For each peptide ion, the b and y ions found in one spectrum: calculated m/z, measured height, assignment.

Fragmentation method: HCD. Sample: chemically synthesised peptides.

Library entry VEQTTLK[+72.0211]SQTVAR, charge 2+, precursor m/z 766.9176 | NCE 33
175.12	27	y1
229.12	25	b2
246.16	15	y2
345.22	7	y3
357.18	15	b3
431.24	1	y7(2+)
446.27	12	y4
458.22	5	b4
487.79	2	y8(2+)
559.27	1	b5
574.33	15	y5
661.36	88	y6
861.48	100	y7
974.56	67	y8
1075.61	68	y9
1176.66	72	y10
1287.68	9	b11
1304.72	21	y11
1433.76	3	y12

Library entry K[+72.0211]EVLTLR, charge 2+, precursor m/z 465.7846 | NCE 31
175.12	27	y1
251.67	1	y4(2+)
288.20	13	y2
322.19	2	b5(2+)
330.17	39	b2
389.25	32	y3
429.23	29	b3
502.33	45	y4
542.32	3	b4
601.40	100	y5
730.45	54	y6

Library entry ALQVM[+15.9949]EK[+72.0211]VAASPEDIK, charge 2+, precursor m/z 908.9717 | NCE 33
147.11	80	y1
185.13	35	b2
260.20	32	y2
313.19	71	b3
494.26	16	b8(2+)
601.32	100	y5
688.35	54	y6
759.39	63	y7
830.43	84	y8
835.92	22	b15(2+)
888.45	80	b7
929.49	47	y9
1129.59	30	b10
1129.61	30	y10
1258.65	37	y11
1405.69	23	y12